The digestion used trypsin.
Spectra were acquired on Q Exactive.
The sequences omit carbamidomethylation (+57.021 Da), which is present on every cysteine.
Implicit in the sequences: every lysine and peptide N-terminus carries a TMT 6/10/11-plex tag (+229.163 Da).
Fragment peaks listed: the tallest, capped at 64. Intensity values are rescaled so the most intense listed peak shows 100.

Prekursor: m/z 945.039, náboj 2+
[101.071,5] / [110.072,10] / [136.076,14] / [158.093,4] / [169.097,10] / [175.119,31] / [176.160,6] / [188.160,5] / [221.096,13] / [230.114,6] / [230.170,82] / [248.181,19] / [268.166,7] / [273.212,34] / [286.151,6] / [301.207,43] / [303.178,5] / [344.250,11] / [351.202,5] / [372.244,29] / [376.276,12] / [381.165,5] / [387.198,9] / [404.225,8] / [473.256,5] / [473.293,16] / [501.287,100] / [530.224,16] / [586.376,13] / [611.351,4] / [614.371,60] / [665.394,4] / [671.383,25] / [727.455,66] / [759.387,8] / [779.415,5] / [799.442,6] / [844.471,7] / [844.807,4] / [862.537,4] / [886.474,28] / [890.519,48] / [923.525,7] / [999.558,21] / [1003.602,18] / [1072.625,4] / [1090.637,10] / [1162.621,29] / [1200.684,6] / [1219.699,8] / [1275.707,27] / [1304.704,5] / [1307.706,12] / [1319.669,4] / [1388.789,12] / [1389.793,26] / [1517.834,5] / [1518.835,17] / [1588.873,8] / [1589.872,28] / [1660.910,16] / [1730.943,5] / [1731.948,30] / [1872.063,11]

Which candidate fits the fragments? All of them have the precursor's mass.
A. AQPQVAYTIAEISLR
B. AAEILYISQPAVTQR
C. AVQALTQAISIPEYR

Answer: B
Compare the matched b and y ions: 3 for A, 20 for B and 3 for C.

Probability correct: 0.99
Annotated peaks:
101.071,Q immonium
136.076,Y immonium
158.093,y1-NH3
169.097,internal PA
175.119,y1
230.114,internal TQ
230.170,whole tag
268.166,internal PAV
273.212,a1
286.151,y2-NH3
301.207,b1
303.178,y2
344.250,a2
372.244,b2
387.198,y3-NH3
404.225,y3
473.293,a3
501.287,b3
586.376,a4
614.371,b4
671.383,y6
727.455,b5
799.442,y7
886.474,y8
890.519,b6
999.558,y9
1003.602,b7
1072.625,b8-H2O
1090.637,b8
1162.621,y10
1200.684,b9-H2O
1275.707,y11
1388.789,y12
1517.834,y13
1588.873,y14